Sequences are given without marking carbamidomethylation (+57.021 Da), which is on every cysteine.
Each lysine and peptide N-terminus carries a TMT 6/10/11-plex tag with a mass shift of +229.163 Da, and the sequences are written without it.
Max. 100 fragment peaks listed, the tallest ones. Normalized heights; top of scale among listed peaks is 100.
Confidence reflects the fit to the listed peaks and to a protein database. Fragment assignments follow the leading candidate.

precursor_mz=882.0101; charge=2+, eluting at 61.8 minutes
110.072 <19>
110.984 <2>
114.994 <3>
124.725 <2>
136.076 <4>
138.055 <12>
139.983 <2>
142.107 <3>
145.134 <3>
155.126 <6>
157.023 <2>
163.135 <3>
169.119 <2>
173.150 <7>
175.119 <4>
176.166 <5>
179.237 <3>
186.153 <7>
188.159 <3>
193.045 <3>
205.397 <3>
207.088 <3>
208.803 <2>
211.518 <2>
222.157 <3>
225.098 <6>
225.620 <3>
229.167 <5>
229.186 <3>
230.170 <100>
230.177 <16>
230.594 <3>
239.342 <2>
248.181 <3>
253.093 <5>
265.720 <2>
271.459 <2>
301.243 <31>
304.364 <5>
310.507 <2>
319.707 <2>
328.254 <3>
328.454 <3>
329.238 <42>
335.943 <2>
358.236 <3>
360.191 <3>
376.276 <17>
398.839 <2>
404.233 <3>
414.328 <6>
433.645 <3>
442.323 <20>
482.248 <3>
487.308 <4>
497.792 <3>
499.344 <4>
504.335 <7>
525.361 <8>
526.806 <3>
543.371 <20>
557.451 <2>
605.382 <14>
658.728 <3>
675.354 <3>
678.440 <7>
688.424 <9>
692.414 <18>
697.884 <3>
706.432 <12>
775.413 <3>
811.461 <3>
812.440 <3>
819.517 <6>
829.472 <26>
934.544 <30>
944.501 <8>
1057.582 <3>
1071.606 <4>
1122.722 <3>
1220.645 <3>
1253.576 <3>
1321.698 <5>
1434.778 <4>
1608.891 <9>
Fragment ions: 376.276 y1; 504.335 y2; 605.382 y3; 692.414 y4; 829.472 y5; 944.501 y6; 1057.582 y7; 1220.645 y8; 1321.698 y9; 1434.778 y10; 329.238 b1; 442.323 b2; 543.371 b3; 706.432 b4; 819.517 b5; 934.544 b6; 1071.606 b7; 487.308 y2-NH3; 811.461 y5-H2O; 812.440 y5-NH3; 525.361 b3-H2O; 688.424 b4-H2O; 301.243 a1; 414.328 a2; 678.440 a4; 207.088 internal HS-H2O; 225.098 internal HS; 253.093 internal DH; 110.072 immonium H; 136.076 immonium Y; 230.170 whole tag
Potential peptides:
#1 VITYLDHSTQK - near certain
Chemical formula: C74[13C]8H133N17[15N]2O23 | Precursor mass error: +1.5 ppm | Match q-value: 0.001 | Observed mass: 1762.006 Da

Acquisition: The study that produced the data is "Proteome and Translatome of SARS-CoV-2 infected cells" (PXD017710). The sample was prepared from Homo sapiens. Experimental condition: run type: fraction series; material: cells; fraction: 7. Proteolytic enzyme: trypsin. Note that the data were acquired on Q Exactive HF with HCD fragmentation.